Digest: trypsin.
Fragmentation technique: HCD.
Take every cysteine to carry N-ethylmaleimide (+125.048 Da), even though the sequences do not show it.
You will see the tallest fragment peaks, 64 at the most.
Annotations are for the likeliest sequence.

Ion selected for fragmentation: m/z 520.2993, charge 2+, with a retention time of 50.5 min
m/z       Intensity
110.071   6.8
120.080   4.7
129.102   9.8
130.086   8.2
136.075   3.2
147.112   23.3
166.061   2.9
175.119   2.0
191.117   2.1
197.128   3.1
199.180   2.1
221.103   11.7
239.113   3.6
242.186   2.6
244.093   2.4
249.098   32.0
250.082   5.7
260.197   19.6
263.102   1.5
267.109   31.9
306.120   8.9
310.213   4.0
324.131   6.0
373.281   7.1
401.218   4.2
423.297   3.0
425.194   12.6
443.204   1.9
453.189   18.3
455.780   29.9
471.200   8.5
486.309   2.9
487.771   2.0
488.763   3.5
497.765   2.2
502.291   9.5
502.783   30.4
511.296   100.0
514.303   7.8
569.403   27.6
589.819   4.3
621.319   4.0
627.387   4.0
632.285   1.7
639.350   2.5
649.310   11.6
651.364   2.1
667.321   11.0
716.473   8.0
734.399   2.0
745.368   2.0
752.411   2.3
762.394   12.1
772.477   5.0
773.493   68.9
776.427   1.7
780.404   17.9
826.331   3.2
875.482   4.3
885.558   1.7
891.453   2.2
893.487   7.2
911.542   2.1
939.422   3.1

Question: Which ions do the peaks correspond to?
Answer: y1 147.112, y2 260.197, y3 373.281, y5 569.403, y6 716.473, y7 773.493, y8++ 455.780, b2 267.109, b3 324.131, b4 471.200, b6 667.321, b7 780.404, b8 893.487, y1-H2O 129.102, y1-NH3 130.086, y2-H2O 242.186, b2-H2O 249.098, b3-H2O 306.120, b4-H2O 453.189, b6-H2O 649.310, b7-H2O 762.394, b8-H2O 875.482, a2 239.113, a4 443.204, a7 752.411, precursor-H2O++ 511.296, internal PV 197.128, internal PVI 310.213, internal GFPV 401.218, internal PVII 423.297, imm H 110.071, imm F 120.080

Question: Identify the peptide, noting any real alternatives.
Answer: EHGFPVIIK
Match probability: 99%
Other possibilities: n/a

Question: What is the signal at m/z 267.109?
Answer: m/z 267.109, ion b2, the first 2 residues (EH), charge 1+.

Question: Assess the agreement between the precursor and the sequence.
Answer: The m/z should be 520.3004 in theory, so the error is -2.1 ppm.

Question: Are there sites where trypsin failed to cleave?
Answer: Zero.

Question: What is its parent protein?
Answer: Pyruvate carboxylase (RHTO0S_04e00980g, A0A061ANB3, Rhodotorula toruloides), residues 187 to 195 (not unique: other genes encoding it, 2).